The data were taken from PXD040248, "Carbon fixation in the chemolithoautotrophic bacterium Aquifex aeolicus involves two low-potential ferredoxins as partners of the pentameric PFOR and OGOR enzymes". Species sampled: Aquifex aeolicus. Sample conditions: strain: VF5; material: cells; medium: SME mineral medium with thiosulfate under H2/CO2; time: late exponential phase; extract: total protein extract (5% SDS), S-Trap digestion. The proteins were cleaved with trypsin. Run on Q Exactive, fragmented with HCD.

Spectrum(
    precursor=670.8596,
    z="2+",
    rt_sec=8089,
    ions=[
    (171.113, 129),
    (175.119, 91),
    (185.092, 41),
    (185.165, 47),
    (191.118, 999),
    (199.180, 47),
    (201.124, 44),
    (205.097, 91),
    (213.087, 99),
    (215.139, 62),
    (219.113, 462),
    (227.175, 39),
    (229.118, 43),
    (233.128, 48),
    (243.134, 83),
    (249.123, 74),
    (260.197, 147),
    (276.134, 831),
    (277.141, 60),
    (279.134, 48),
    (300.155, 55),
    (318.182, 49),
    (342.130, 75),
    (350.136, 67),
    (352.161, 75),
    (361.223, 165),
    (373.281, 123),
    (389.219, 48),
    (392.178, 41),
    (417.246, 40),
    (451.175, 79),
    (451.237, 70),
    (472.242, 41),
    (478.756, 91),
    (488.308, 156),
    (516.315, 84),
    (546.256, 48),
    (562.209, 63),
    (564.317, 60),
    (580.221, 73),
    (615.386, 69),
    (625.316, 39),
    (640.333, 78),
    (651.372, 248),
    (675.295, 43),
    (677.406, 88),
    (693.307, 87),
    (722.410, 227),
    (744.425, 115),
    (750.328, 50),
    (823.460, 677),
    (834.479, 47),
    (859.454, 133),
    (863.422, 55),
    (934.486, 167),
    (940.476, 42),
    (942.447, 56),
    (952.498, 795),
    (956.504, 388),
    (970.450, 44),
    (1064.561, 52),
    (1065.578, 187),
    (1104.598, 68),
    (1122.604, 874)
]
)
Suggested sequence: AFGLETAYDILK
How sure: confident
Elemental formula: C63H97N13O19
Theoretical neutral mass: 1339.7024 Da
Bonds covered: 9 of 11
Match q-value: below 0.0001
Measured neutral mass: 1339.705 Da
Fragment ions:
int. GL	171.113
a2	191.118
int. IL-CO	199.180
int. DI-CO	201.124
int. FG	205.097
int. LE-CO	215.139
b2	219.113
int. IL	227.175
int. DI	229.118
int. LE	243.134
y2	260.197
b3	276.134
int. GLE	300.155
int. FGL	318.182
int. AYD	350.136
a4	361.223
y3	373.281
b4	389.219
y4	488.308
y5	651.372
y6	722.410
y7	823.460
y8-H2O	934.486
y8	952.498
y9	1065.578
y10-H2O	1104.598
y10	1122.604
Probably mixed in: VDHVLLFEVPDEVVIER/3 at m/z 670.03, with y1 175.119, b3 352.161, y3 417.246, y4 516.315, b5 564.317, y5 615.386, y6 744.425, y7 859.454, y8 956.504